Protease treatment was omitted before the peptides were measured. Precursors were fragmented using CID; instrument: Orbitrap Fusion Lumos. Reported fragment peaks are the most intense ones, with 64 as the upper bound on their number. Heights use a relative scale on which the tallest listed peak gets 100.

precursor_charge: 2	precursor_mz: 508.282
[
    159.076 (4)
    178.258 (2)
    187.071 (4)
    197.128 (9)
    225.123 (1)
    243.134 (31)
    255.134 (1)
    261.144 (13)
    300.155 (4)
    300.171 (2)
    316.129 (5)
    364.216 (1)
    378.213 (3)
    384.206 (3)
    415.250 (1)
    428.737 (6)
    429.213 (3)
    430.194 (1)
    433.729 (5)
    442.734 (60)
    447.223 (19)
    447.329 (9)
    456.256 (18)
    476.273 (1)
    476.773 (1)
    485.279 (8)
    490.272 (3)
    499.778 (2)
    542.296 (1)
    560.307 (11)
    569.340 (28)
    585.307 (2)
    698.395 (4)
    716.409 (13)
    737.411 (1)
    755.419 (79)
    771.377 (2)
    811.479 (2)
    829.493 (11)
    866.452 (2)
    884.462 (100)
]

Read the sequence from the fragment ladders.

For precursor m/z 508.282 and charge 2+: neutral mass 1014.549 Da.

With water plus a proton (19.018) as the starting point, the y ladder from the C-terminus reads:
y2 261.144: +242.126 = maybe E + L/I, or K + N; order not shown
y3 447.223: +186.079 = W
y4 560.307: +113.084 = L/I
y5 716.409: +156.102 = R
y6 829.493: +113.084 = L/I
The last y ion falls 186.06 short of MH+, which corresponds to maybe W, or A + D, or E + G; order not shown

Here is the b series, read from the N-terminus and starting from a proton (1.007):
b(n) 187.071: +186.064 = maybe W, or A + D, or E + G; order not shown
b(n) 300.155: +113.084 = L/I
b(n) 456.256: +156.101 = R
b(n) 569.340: +113.084 = L/I
b(n) 755.419: +186.079 = W
b(n) 884.462: +129.043 = E
Remaining mass between the last b ion and MH+ - H2O: 113.08 = L/I

The steps fix <186.064>LRLWEL, where a mass stands for residues that they leave open. Each L may be isoleucine.

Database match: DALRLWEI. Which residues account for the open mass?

186.064: DA, 186.064 by calculation
The whole peptide comes to 1014.550 Da, against 1014.549 measured.

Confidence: almost certain, 99%
Matched peaks: 159.08 a2 | 187.07 b2 | 243.13 y2-H2O | 261.14 y2 | 300.16 b3 | 300.17 internal-LW | 316.13 internal-WE | 378.21 b6++ | 415.25 y6++ | 429.21 y3-H2O | 433.73 b7-H2O++ | 442.73 b7++ | 447.22 y3 | 456.26 b4 | 542.30 y4-H2O | 560.31 y4 | 569.34 b5 | 698.40 y5-H2O | 716.41 y5 | 737.41 b6-H2O | 755.42 b6 | 811.48 y6-H2O | 829.49 y6 | 866.45 b7-H2O | 884.46 b7